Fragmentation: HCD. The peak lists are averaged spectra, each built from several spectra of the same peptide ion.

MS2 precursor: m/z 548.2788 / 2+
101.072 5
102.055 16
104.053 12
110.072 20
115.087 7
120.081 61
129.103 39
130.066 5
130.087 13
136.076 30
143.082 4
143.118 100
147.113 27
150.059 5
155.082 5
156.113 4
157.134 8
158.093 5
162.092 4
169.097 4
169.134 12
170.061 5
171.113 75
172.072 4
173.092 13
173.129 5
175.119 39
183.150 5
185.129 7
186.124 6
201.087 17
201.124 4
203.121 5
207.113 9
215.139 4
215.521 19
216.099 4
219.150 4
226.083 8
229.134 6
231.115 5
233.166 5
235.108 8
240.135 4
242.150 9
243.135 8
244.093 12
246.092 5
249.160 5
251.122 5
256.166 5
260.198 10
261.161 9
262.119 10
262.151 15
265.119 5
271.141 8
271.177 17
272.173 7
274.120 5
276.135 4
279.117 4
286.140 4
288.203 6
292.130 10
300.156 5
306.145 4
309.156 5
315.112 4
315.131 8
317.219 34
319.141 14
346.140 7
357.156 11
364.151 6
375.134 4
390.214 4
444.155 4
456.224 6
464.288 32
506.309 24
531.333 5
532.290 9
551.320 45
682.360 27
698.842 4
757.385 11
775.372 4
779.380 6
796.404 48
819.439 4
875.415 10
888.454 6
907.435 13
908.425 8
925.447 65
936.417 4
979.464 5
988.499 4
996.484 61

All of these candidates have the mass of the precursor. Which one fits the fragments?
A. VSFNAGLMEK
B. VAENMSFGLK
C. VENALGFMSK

Option B. For the b and y ions, the match counts are 2 for A, 11 for B and 3 for C.

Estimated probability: 99%
Interpreted peaks: {"102.055": "immonium E", "104.053": "immonium M", "120.081": "immonium F", "129.103": "y1-H2O", "130.087": "y1-NH3", "143.118": "a2", "147.113": "y1", "171.113": "b2", "173.092": "int(AE-CO)", "201.087": "int(AE)", "207.113": "int(SF-CO)", "216.099": "int(EN-CO)", "226.083": "int(EN-H2O)", "235.108": "int(SF)", "244.093": "int(EN)", "246.092": "int(NM)", "260.198": "y2", "274.120": "int(SFG-H2O)", "292.130": "int(SFG)", "300.156": "b3", "315.131": "int(AEN)", "317.219": "y3", "375.134": "int(ENM)", "464.288": "y4", "551.320": "y5", "682.360": "y6", "779.380": "y7-NH3", "796.404": "y7", "907.435": "y8-H2O", "908.425": "y8-NH3", "925.447": "y8", "979.464": "y9-NH3", "996.484": "y9"}